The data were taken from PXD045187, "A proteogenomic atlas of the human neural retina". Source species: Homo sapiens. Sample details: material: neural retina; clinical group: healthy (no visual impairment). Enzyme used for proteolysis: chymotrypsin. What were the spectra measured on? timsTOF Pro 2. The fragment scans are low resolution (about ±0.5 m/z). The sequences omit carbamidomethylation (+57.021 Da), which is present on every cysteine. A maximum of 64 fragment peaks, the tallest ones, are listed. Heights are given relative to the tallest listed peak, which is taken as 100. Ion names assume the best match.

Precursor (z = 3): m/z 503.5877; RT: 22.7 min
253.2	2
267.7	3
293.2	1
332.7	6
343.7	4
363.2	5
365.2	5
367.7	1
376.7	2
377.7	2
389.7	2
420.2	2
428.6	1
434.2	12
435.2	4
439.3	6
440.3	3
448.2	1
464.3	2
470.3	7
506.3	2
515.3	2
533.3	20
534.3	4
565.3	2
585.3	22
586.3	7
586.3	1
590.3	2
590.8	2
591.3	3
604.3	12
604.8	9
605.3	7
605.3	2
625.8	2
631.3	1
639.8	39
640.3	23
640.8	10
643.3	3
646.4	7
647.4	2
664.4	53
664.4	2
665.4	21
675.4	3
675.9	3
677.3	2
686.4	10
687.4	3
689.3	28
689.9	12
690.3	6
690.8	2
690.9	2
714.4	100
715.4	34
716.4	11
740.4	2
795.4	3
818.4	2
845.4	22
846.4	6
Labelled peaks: y4 (439.3), y6 +PQ (664.4), y6++ (332.7), y7 +M (795.4), b4 (470.3), b5 +D (585.3), b6 +E (714.4), b7 +M (845.4), b10++ +PQH (604.3), b11++ +A (639.8), b12++ +V (689.3), b5 iso1 (586.3), b6 iso1 (715.4), b7 iso1 (846.4)
Likeliest peptide: VRVDDEMPQHAVL, probability 99%
Modifications: none | Calculated monoisotopic mass: 1507.7453 Da | Error: -2.7 ppm | Explained intensity: 60% | Backbone bonds with an ion: 8 of 12 | Taxon: Homo sapiens | Neutral mass: 1507.741 Da